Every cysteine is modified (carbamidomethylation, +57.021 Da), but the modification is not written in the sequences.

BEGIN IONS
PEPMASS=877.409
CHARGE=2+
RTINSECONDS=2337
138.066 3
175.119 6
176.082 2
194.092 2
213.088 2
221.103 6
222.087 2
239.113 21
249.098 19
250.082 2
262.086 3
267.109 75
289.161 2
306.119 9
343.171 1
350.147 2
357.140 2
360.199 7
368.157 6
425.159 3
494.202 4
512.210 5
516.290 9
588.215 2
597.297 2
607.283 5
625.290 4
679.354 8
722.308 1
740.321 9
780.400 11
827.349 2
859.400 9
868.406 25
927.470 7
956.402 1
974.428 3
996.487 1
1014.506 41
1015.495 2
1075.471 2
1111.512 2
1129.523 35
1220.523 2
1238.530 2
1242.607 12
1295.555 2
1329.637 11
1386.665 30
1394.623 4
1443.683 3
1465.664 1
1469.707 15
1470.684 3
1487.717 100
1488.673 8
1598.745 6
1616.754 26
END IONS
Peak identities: 175.119 = y1; 289.161 = y2; 360.199 = y3; 516.290 = y5; 679.354 = y6; 780.400 = y7; 927.470 = y8; 1014.506 = y9; 1129.523 = y10; 1242.607 = y11; 1329.637 = y12; 1386.665 = y13; 1487.717 = y14; 1616.754 = y15; 267.109 = b2; 368.157 = b3; 512.210 = b5; 625.290 = b6; 740.321 = b7; 827.349 = b8; 974.428 = b9; 1075.471 = b10; 1238.530 = b11; 1295.555 = b12; 1394.623 = b13; 1465.664 = b14; 343.171 = y3-NH3; 996.487 = y9-H2O; 1111.512 = y10-H2O; 1469.707 = y14-H2O; 1470.684 = y14-NH3; 1598.745 = y15-H2O; 249.098 = b2-H2O; 350.147 = b3-H2O; 494.202 = b5-H2O; 607.283 = b6-H2O; 722.308 = b7-H2O; 956.402 = b9-H2O; 1220.523 = b11-H2O; 239.113 = a2; 597.297 = a6; 868.406 = prec-H2O^2+
Best hit: HETGSIDSFTYGVANR, 99%
Theoretical neutral mass: 1752.8067 Da; Cleavages seen: 15 of 15; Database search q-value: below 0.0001; Protein: Glutamine synthetase (SMACR_06609, A0A8S8ZPY6); Protein's organism: Sordaria macrospora; Order not shown by the fragments: none

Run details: The sample was prepared from Sordaria macrospora. Recorded for this sample: strain: R19027 (wild type); genotype: wild type; genome: PRJNA391581; material: mycelium; time: 7 days; medium: BMM liquid medium; method: trypsin digestion, pH 8. Proteolysis was carried out with trypsin.